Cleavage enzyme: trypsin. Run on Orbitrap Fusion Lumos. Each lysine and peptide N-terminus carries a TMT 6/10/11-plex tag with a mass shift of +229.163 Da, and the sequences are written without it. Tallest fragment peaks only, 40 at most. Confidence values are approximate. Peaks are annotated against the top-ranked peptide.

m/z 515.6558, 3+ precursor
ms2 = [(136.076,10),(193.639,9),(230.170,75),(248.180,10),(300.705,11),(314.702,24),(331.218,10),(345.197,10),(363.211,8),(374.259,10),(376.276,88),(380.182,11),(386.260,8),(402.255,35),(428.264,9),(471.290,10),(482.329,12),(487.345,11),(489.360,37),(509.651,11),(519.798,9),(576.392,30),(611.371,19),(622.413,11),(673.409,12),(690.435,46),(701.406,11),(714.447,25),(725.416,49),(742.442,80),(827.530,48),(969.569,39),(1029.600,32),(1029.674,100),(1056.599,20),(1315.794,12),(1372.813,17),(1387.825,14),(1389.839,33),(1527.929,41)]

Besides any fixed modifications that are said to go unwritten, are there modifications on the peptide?
Modifications to report: none.

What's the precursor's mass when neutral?
The value is 1543.946 Da, the product of (m/z − 1.00728) and 3.

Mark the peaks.
193.639: b1(2+) | 230.170: cleaved tag | 314.702: b3(2+) | 363.211: b4-NH3(2+) | 376.276: y1 | 428.264: b5(2+) | 482.329: b2-NH3 | 489.360: y2 | 509.651: parent-H2O(3+) | 519.798: b7-H2O(2+) | 576.392: y3 | 611.371: b3-NH3 | 673.409: y4-NH3 | 690.435: y4 | 714.447: a4 | 725.416: b4-NH3 | 742.442: b4 | 969.569: b6 | 1056.599: b7

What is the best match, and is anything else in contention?
RLENINSLK
Estimated confidence: secure, 99%

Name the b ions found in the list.
b1, b3, b4, b5, b6 and b7.